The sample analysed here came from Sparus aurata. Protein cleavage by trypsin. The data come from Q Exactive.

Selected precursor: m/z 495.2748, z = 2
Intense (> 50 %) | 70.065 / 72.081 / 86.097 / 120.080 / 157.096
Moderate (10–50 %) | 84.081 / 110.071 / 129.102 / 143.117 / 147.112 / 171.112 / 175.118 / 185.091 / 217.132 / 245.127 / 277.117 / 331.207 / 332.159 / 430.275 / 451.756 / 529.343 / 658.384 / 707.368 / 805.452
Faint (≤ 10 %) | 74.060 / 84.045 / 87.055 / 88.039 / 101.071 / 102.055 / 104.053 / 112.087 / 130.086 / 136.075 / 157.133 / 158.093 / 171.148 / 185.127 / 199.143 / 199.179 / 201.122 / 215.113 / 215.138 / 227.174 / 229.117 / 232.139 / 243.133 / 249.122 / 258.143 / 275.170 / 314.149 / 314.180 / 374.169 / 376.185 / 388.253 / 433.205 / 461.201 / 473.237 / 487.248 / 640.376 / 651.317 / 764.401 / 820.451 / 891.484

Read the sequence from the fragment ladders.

The uncharged mass of the precursor at m/z 495.2748 (2+) is 988.535 Da.

Here is the y series, read from the C-terminus and starting from water plus a proton (19.018):
y1 175.118: +156.100 = R
y2 232.139: +57.021 = G
y3 331.207: +99.068 = V
y4 430.275: +99.068 = V
y5 529.343: +99.068 = V
y6 658.384: +129.041 = E
y7 805.452: +147.068 = F
From the last y ion up to MH+: 184.09 = a gap consistent with P + S

The b series is read from the N-terminus and starts from a proton (1.007):
b2 185.091: +184.084 = a gap consistent with P + S
b3 332.159: +147.068 = F
b4 461.201: +129.042 = E

Together the steps give [gap 184.084]FEVVVGR, with each open stretch written as its mass.

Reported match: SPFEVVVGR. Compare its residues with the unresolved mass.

The gap of 184.084 is SP, calculated 184.085.
Its calculated mass is 988.534 Da, and the precursor gives 988.535.

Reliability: very high
Annotated peaks:
175.118,y1
232.139,y2
331.207,y3
430.275,y4
529.343,y5
658.384,y6
805.452,y7
451.756,y8²⁺
185.091,b2
332.159,b3
461.201,b4
158.093,y1-NH3
215.113,y2-NH3
314.180,y3-NH3
640.376,y6-H2O
314.149,b3-H2O
157.096,a2
433.205,a4
171.148,int VV-CO
199.143,int VV
201.122,int EV-CO
217.132,int PF-CO
229.117,int EV
245.127,int PF
249.122,int FE-CO
277.117,int FE
374.169,int PFE
376.185,int FEV
473.237,int PFEV
70.065,imm(P)
72.081,imm(V)
84.045,imm(E-H2O)
102.055,imm(E)
112.087,imm(R-NH3)
120.080,imm(F)